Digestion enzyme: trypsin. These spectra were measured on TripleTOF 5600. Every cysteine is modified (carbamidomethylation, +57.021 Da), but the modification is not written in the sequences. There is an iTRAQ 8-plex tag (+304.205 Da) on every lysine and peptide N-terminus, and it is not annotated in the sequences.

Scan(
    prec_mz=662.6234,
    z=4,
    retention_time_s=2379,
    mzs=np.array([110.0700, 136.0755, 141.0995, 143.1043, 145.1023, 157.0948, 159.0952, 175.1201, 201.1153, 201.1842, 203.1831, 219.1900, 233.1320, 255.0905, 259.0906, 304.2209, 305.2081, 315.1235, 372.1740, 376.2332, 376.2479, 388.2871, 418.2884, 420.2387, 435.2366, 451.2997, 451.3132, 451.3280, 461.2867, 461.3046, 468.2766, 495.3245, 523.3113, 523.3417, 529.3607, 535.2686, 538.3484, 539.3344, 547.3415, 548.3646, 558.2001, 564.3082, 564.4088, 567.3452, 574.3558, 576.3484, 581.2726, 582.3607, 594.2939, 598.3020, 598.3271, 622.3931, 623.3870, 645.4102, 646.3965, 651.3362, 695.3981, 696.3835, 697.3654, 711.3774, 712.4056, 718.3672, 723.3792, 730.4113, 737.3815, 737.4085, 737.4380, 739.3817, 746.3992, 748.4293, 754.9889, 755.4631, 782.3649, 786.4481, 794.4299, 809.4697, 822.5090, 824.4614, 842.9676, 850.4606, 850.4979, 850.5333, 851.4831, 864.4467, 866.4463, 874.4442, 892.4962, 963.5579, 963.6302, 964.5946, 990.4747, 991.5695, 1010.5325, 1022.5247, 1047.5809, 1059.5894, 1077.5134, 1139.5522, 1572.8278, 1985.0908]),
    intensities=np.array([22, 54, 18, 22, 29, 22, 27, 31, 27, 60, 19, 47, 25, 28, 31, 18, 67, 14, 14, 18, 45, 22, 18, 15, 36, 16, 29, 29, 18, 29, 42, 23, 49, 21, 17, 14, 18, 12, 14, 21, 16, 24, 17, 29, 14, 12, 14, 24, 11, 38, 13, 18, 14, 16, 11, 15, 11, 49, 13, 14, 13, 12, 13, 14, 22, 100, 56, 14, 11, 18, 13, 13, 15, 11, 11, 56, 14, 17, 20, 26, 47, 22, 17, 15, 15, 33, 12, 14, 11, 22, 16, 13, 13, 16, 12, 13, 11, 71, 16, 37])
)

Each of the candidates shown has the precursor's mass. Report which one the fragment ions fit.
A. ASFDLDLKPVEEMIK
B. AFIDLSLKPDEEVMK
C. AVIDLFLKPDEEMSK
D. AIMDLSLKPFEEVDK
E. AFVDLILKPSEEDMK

Choose E, AFVDLILKPSEEDMK.

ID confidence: 0.99
Fragment ions: 451.31 (y1), 582.36 (y2), 1139.55 (y7), 842.97 (y9++), 376.25 (b1), 523.31 (b2), 622.39 (b3), 737.41 (b4), 850.50 (b5), 754.99 (b8++), 495.32 (a2)